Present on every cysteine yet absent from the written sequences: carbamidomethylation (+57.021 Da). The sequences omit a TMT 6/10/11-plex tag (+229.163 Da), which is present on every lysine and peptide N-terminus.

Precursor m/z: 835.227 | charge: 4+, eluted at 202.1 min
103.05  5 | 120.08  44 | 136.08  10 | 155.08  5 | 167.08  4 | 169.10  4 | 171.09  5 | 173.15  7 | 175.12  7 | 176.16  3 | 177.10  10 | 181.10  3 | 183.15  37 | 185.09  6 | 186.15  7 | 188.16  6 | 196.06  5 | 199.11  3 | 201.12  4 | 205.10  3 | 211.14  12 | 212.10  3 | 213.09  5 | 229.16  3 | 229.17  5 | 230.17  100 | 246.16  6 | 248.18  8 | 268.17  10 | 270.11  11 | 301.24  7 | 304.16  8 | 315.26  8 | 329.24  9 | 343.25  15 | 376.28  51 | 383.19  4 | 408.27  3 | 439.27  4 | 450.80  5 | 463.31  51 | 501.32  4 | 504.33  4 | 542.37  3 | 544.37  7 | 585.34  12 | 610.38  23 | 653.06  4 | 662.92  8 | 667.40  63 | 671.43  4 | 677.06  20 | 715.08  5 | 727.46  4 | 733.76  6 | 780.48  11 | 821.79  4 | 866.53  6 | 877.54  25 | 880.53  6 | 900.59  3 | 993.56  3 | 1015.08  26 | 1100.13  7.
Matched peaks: {"376.28": "y1", "463.31": "y2", "610.38": "y3", "667.40": "y4", "780.48": "y5", "877.54": "y6", "439.27": "y6^2", "343.25": "b1", "900.59": "b4", "450.80": "b4^2", "501.32": "b5^2", "671.43": "b8^2", "880.53": "b12^2", "1015.08": "b15^2", "677.06": "b15^3", "1100.13": "b17^2", "733.76": "b17^3", "662.92": "b8-NH3^2", "315.26": "a1", "155.08": "int(PG)", "177.10": "int(GF-CO)", "181.10": "int(TP-H2O)", "183.15": "int(PL-CO)", "185.09": "int(DP-CO)", "199.11": "int(TP)", "205.10": "int(GF)", "211.14": "int(PL)", "213.09": "int(DP)", "268.17": "int(PLG)", "270.11": "int(PGD)", "383.19": "int(PGDL)", "120.08": "imm. F", "136.08": "imm. Y", "230.17": "whole tag"}
Proposed sequence: LKAETALRPGYTPGDLGFDPLGFSK
How sure: 99%
Calculated mass: 3336.8690 Da
Intensity explained: 79%
Backbone bonds with an ion: 13 of 24
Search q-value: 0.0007
Source protein: Light harvesting protein (Lhcf75, R1EFU9)
Protein positions: 149-173
Neutral mass: 3336.879 Da

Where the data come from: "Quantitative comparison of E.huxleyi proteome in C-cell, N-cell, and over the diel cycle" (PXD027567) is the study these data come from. The sample comes from Emiliania huxleyi. Peptides were produced with trypsin as the protease. Instrument and fragmentation method: Q Exactive HF, HCD.